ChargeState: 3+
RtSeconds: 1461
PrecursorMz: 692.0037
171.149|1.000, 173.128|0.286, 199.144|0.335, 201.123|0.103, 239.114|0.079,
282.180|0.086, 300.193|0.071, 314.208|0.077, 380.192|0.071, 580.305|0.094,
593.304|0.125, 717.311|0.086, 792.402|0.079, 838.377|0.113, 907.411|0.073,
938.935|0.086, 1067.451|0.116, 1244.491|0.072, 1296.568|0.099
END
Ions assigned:
a2: 171.149
internal-VT-CO: 173.128
b2: 199.144
internal-VT: 201.123
internal-HT: 239.114
b3-H2O: 282.180
b3: 300.193
internal-TVI: 314.208
internal-IEH: 380.192
y4: 593.304
y11 2+: 717.311
y6: 792.402
y13 2+: 838.377
y8: 1067.451
y10: 1296.568
Suggested sequence: VVTVIEHTQC(+57.02)DAQC(+57.02)K(+57.02)TK (confidence 65%) / VVTVIEHTQC(+57.02)DAQC(+57.02)KTK(+57.02) (confidence 5%) / another sequence or form (confidence 30%)
The site of the modification is ambiguous.
Neutral mass: 2072.989 Da

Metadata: Origin (species): Dreissena polymorpha. The protease used was trypsin. The instrument in this experiment was Q Exactive HF.